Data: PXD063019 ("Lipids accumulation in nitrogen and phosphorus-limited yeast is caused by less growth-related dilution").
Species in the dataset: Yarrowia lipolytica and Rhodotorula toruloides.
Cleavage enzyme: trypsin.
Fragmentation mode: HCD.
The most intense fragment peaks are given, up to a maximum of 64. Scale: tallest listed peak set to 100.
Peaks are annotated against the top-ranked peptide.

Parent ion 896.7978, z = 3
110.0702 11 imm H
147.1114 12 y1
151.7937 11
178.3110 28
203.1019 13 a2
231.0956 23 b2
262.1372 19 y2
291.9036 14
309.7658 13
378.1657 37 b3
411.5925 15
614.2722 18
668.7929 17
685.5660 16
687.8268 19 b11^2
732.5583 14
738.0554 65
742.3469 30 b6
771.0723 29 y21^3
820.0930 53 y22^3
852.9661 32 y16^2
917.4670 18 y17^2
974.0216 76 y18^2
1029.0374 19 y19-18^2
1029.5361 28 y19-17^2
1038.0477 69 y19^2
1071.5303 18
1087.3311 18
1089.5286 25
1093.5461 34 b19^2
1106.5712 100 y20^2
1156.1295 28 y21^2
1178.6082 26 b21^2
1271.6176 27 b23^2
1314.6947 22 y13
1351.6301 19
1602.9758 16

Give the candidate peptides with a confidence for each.
TEFVHQLEAYRPIIMASQAVAADK [confident]